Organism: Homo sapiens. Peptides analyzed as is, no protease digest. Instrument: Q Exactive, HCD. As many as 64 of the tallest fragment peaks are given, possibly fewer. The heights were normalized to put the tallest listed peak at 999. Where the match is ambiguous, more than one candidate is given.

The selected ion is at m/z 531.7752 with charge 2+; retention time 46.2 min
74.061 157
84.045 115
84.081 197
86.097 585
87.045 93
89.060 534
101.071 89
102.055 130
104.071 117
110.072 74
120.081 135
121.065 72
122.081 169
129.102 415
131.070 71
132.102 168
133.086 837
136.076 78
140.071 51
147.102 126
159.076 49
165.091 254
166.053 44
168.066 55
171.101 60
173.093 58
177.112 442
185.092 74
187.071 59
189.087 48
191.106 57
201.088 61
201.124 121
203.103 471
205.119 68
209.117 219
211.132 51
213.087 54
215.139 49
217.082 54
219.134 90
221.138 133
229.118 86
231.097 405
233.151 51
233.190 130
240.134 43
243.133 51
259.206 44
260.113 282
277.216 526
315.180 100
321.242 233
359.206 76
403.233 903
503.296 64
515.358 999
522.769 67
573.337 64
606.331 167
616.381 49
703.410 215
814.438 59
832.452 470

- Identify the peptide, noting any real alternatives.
  TEESLRQSL
Probability correct: 0.99
Other contenders: none close

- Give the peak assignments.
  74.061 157 a1
84.045 115 imm(E-H2O)
84.081 197 n/a
86.097 585 imm(L/I)
87.045 93 n/a
89.060 534 n/a
101.071 89 imm(Q)
102.055 130 imm(E)
104.071 117 n/a
110.072 74 n/a
120.081 135 n/a
121.065 72 n/a
122.081 169 n/a
129.102 415 n/a
131.070 71 n/a
132.102 168 y1
133.086 837 n/a
136.076 78 n/a
140.071 51 n/a
147.102 126 n/a
159.076 49 n/a
165.091 254 n/a
166.053 44 n/a
168.066 55 n/a
171.101 60 n/a
173.093 58 n/a
177.112 442 n/a
185.092 74 n/a
187.071 59 n/a
189.087 48 n/a
191.106 57 n/a
201.088 61 n/a
201.124 121 y2-H2O
203.103 471 a2
205.119 68 n/a
209.117 219 n/a
211.132 51 n/a
213.087 54 b2-H2O
215.139 49 n/a
217.082 54 n/a
219.134 90 y2
221.138 133 n/a
229.118 86 n/a
231.097 405 b2
233.151 51 n/a
233.190 130 n/a
240.134 43 n/a
243.133 51 n/a
259.206 44 n/a
260.113 282 n/a
277.216 526 n/a
315.180 100 n/a
321.242 233 n/a
359.206 76 n/a
403.233 903 n/a
503.296 64 y4
515.358 999 n/a
522.769 67 prec-H2O 2+
573.337 64 n/a
606.331 167 n/a
616.381 49 y5
703.410 215 y6
814.438 59 y7-H2O
832.452 470 y7

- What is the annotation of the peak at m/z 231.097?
  The peak at m/z 231.097 belongs to b2, i.e. the first 2 residues (TE), charge 1+.